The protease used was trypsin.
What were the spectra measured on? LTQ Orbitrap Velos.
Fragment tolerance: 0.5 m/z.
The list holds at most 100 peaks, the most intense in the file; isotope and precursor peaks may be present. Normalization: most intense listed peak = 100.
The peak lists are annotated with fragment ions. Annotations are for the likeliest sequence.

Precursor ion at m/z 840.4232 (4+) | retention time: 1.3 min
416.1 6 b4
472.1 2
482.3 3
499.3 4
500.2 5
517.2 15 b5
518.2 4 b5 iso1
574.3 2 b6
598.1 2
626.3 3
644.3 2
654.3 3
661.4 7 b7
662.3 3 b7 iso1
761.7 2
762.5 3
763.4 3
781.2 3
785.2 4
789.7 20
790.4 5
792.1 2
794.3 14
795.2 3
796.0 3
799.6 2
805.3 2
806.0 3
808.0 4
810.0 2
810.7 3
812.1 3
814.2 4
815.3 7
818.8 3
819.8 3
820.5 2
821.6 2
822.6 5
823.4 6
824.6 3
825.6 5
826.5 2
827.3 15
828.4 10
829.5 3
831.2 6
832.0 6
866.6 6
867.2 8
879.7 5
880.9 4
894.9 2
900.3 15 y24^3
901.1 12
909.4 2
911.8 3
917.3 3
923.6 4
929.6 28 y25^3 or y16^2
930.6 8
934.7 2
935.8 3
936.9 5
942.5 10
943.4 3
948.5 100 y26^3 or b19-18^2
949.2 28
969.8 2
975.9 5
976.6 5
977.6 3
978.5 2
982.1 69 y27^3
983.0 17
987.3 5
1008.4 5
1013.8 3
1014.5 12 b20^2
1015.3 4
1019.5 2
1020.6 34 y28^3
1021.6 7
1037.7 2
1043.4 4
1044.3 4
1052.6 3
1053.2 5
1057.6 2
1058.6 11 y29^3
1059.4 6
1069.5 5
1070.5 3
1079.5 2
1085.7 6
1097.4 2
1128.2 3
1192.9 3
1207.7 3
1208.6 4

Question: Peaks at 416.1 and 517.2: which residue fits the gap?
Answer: Spacing 101.1 -> threonine (T), residue mass 101.0.

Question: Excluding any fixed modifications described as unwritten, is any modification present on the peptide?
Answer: No modification to report.

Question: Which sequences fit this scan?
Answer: DANDTGSTDVQVALLTAQINHLQGHFAEHKK - 95%

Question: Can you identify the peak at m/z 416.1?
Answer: m/z 416.1 corresponds to b4, i.e. the first 4 residues (DAND), charge 1+.

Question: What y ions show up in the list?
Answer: y24, y27, y28 and y29.

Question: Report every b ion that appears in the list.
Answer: b4, b5, b6, b7 and b20.